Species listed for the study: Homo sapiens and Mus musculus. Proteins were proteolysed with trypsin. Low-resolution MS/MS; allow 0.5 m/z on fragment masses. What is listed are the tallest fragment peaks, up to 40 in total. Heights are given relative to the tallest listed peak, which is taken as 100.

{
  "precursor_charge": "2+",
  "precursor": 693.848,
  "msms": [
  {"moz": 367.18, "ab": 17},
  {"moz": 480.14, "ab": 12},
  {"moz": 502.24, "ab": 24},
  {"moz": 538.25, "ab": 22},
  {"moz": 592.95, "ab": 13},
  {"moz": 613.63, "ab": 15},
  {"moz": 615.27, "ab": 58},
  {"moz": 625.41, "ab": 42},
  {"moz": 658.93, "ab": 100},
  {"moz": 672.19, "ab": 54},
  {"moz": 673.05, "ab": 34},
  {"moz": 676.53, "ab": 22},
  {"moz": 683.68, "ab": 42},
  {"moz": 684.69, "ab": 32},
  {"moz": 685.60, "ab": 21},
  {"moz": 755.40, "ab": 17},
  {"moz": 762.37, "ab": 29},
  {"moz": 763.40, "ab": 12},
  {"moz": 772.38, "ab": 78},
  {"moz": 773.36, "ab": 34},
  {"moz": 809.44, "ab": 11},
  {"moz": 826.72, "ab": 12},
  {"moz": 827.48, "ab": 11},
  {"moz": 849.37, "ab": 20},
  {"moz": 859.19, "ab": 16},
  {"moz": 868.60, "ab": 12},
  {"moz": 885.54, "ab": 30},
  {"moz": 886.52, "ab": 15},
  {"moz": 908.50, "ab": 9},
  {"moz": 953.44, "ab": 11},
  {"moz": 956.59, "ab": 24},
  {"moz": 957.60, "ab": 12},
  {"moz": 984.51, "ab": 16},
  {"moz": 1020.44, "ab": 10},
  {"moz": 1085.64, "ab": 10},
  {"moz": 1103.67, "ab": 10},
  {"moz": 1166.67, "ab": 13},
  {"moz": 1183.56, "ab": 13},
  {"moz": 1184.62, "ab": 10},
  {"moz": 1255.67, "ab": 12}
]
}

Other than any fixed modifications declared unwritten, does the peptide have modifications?
Yes. The peptide carries the following: carbamylation on K9.

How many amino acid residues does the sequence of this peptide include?
It contains 12 residues.

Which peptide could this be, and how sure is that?
SDVEAIFSK(+43.01)YGK [0.90]

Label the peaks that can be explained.
367.18	y3
502.24	b5
538.25	y4
592.95	y10^2
615.27	b6
625.41	y5
755.40	y6-NH3
762.37	b7
763.40	b7 M+1
772.38	y6
773.36	y6 M+1
849.37	b8
885.54	y7
886.52	y7 M+1
956.59	y8
957.60	y8 M+1
1020.44	b9
1085.64	y9
1166.67	y10-H2O
1183.56	b10
1184.62	y10

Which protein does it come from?
Heterogeneous nuclear ribonucleoprotein C-like 1 (HNRNPCL1, O60812, Homo sapiens), residues 31 to 42 (other genes whose proteins hold it: 4).

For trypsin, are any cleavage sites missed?
Zero missed sites.